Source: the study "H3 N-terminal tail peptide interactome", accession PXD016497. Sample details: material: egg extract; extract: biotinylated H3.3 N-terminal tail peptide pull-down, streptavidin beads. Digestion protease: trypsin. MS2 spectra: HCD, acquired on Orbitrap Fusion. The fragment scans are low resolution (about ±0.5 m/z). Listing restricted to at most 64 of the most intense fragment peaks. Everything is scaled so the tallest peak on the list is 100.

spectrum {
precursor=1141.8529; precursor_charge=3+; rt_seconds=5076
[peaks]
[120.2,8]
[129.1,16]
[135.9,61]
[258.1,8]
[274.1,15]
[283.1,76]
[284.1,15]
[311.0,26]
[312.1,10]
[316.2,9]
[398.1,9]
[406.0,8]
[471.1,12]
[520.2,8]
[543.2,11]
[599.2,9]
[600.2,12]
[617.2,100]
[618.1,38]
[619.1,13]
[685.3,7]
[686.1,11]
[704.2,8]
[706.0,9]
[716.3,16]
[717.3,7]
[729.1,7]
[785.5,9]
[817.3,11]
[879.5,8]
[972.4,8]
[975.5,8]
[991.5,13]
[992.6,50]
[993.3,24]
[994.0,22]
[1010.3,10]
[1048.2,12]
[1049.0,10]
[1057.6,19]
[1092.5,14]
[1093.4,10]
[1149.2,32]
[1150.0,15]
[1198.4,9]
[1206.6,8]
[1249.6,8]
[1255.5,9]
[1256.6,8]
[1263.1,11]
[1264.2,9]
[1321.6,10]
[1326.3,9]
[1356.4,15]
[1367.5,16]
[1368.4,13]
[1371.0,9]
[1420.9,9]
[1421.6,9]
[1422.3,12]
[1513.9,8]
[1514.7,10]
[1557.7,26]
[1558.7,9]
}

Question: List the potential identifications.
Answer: YFSGEEADDIALEPEMGKDAYTFQVPNMQK
Estimated probability: 0.99
Alternatives: -

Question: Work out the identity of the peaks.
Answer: 120.2: immonium F, 129.1: y1-H2O, 135.9: immonium Y, 258.1: y2-NH3, 283.1: a2, 311.0: b2, 398.1: b3, 406.0: y3, 520.2: y4, 599.2: y5-H2O, 600.2: y5-NH3, 617.2: y5, 618.1: y5 isotope, 685.3: a6, 716.3: y6, 717.3: y6 isotope, 785.5: y13++, 879.5: y15++, 991.5: y8, 992.6: y17++, 1092.5: y9, 1093.4: y9 isotope, 1149.2: y20++, 1198.4: b11, 1255.5: y10, 1256.6: y10 isotope, 1263.1: y22++, 1356.4: y24++, 1420.9: y25++, 1513.9: y27++

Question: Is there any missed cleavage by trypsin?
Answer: Missed cleavage count: 1; located after K18.